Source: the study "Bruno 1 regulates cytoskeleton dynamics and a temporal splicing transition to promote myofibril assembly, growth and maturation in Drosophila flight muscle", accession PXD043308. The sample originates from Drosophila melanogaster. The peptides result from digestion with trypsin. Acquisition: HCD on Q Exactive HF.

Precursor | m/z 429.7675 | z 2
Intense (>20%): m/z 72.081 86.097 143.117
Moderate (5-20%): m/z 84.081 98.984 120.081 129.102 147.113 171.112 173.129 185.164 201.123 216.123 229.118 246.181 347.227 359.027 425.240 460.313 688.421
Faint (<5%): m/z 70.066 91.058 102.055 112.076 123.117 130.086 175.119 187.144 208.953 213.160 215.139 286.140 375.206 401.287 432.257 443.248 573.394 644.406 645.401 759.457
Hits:
1. VADILTVK: very high, 99%
Calculated monoisotopic mass: 857.5222 Da; Error: -2.1 ppm; Cleavages seen: 7 of 7; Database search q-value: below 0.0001; From protein: Aconitate hydratase, mitochondrial (mAcon1, Q9VIE8); Residues the ladder does not order: none
Ion assignments:
72.081 immonium V
84.081 immonium K-NH3
86.097 immonium L/I
129.102 y1-H2O
130.086 y1-NH3
143.117 a2
147.113 y1
171.112 b2
173.129 int. TV-CO
187.144 int. LT-CO
201.123 int. TV
215.139 int. LT
229.118 int. DI
246.181 y2
286.140 b3
347.227 y3
443.248 int. DILT
460.313 y4
573.394 y5
688.421 y6
759.457 y7